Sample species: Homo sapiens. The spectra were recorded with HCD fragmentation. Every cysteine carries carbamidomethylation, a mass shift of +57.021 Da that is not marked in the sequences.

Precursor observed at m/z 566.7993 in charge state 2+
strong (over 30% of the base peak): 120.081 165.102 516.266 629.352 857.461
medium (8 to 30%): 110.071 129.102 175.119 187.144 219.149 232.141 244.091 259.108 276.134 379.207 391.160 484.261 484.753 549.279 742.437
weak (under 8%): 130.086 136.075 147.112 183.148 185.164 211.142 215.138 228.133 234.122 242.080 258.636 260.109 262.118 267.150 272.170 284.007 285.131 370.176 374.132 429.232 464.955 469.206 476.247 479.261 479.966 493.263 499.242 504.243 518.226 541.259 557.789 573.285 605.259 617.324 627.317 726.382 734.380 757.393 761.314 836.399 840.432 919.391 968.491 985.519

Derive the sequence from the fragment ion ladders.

Precursor m/z 566.7993, charge 2+, neutral mass 1131.584 Da.

y ladder (C-terminus first), start = water + proton (19.018):
y1 175.119: +156.101 = R
y2 232.141: +57.022 = G
y3 379.207: +147.066 = F
y4 516.266: +137.059 = H
y5 629.352: +113.086 = L/I
y6 742.437: +113.085 = L/I
y7 857.461: +115.024 = D
y8 985.519: +128.058 = Q
MH+ minus the last y ion: 147.07 = F

b series | from N-terminus | start H+ (1.007):
b2 276.134: +275.127 = a gap that could be F + Q, or K + M(+15.99)
b3 391.160: +115.026 = D
b4 504.243: +113.083 = L/I
b5 617.324: +113.081 = L/I

So the match is FQDLLHFGR, and its mass works out to 1131.583 Da. Note that the steps do not separate L from I.

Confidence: very high, 99%
Explained peaks: {"immonium H": 110.071, "immonium F": 120.081, "y1": 175.119, "y2": 232.141, "internal QD": 244.091, "y4²⁺": 258.636, "b2-NH3": 259.108, "b2": 276.134, "internal HF": 285.131, "b3-NH3": 374.132, "y3": 379.207, "b3": 391.160, "y7²⁺": 429.232, "a4": 476.247, "internal DLLH": 479.261, "y8-H2O²⁺": 484.261, "y8-NH3²⁺": 484.753, "y8²⁺": 493.263, "y4-NH3": 499.242, "b4": 504.243, "y4": 516.266, "p-H2O²⁺": 557.789, "b5": 617.324, "y5": 629.352, "y6": 742.437, "y7-NH3": 840.432, "y7": 857.461, "y8-NH3": 968.491, "y8": 985.519}